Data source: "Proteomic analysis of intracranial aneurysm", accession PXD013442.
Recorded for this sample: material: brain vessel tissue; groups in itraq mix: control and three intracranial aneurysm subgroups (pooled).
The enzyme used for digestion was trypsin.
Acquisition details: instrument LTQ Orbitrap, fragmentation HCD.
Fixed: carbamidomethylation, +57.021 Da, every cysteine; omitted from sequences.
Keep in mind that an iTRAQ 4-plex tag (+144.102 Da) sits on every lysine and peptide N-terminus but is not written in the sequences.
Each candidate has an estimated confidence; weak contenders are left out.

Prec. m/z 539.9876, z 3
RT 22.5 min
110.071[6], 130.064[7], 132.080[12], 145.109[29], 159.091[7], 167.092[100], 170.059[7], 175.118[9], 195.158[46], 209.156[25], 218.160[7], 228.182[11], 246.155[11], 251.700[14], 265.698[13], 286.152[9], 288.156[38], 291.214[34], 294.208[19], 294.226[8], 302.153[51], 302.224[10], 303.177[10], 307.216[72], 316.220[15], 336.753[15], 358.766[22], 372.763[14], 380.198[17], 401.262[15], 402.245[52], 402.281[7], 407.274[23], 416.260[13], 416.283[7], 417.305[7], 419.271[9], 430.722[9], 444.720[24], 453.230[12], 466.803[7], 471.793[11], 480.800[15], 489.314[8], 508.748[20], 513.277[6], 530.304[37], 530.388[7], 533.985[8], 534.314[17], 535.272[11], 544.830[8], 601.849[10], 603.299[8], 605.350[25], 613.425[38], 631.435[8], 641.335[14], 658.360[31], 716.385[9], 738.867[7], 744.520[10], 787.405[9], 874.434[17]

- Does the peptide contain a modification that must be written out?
  The answer is no.

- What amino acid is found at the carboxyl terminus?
  It is arginine (R).

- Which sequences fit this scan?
  KLTISEQNIQR - 0.99

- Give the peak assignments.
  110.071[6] ?, 130.064[7] ?, 132.080[12] ?, 145.109[29] cleaved tag, 159.091[7] ?, 167.092[100] ?, 170.059[7] ?, 175.118[9] y1, 195.158[46] ?, 209.156[25] b1^2, 218.160[7] ?, 228.182[11] ?, 246.155[11] ?, 251.700[14] ?, 265.698[13] b2^2, 286.152[9] y2-NH3, 288.156[38] ?, 291.214[34] ?, 294.208[19] ?, 294.226[8] ?, 302.153[51] ?, 302.224[10] ?, 303.177[10] y2, 307.216[72] b3-H2O^2, 316.220[15] b3^2, 336.753[15] ?, 358.766[22] ?, 372.763[14] b4^2, 380.198[17] ?, 401.262[15] ?, 402.245[52] ?, 402.281[7] ?, 407.274[23] b5-H2O^2, 416.260[13] y3, 416.283[7] b5^2, 417.305[7] b1, 419.271[9] ?, 430.722[9] ?, 444.720[24] ?, 453.230[12] ?, 466.803[7] ?, 471.793[11] b6-H2O^2, 480.800[15] b6^2, 489.314[8] ?, 508.748[20] ?, 513.277[6] y4-NH3, 530.304[37] y4, 530.388[7] b2, 533.985[8] p-H2O^3, 534.314[17] p-NH3^3, 535.272[11] ?, 544.830[8] b7^2, 601.849[10] b8^2, 603.299[8] ?, 605.350[25] ?, 613.425[38] b3-H2O, 631.435[8] b3, 641.335[14] y5-NH3, 658.360[31] y5, 716.385[9] ?, 738.867[7] ?, 744.520[10] b4, 787.405[9] y6, 874.434[17] y7

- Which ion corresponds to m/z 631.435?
  It is b3 at m/z 631.435: the first 3 residues (KLT), charge 1+.

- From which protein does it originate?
  Apolipoprotein B-100 (APOB, P04114), residues 334 to 344.